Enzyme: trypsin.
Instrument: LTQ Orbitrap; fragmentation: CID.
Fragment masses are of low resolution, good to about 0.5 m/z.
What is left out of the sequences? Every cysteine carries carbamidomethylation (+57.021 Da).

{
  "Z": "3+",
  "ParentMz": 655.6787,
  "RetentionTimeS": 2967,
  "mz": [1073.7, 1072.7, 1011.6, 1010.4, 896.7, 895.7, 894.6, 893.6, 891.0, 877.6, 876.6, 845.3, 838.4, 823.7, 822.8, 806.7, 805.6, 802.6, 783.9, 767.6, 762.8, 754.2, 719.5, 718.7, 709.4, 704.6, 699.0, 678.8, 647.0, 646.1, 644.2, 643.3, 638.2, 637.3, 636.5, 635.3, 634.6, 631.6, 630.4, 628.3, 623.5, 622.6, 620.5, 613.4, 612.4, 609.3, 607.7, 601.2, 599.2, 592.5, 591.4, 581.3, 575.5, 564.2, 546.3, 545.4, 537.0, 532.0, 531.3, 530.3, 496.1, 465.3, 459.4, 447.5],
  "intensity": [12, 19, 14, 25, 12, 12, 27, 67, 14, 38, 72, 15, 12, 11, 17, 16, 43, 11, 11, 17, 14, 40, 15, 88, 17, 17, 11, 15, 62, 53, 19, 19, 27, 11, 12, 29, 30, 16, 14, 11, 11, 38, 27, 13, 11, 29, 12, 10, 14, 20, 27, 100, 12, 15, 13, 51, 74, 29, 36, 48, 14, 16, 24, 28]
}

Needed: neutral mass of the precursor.
Subtract 1.00728 from the m/z and multiply the result by 3: 1964.014 Da.

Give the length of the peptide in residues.
Its length is 18 residues.

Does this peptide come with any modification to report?
Yes, it bears cyclisation to pyroglutamate on the N-terminus.

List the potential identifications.
[-17.0265]-QLPHAPEHPVATLSTVER, 0.99

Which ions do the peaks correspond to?
y5 (591.4); y6 (704.6); y7 (805.6); y8 (876.6); y10 (1072.7); y10^2+ (537.0); y13^2+ (718.7); y14^2+ (754.2); b4 (459.4); b5 (530.3); b8 (893.6); b9^2+ (496.1); b10^2+ (545.4); b12^2+ (631.6); b12-H2O^2+ (622.6); y16^3+ or b11^2+ (581.3); y15^2+ or b16-H2O^2+ (822.8); y7 iso1 (806.7); y8 iso1 (877.6); b8 iso1 (894.6); y10 iso1 (1073.7)

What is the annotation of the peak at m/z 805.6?
The peak at m/z 805.6 is assigned to y7, which represents the last 7 residues (TLSTVER), charge 1+.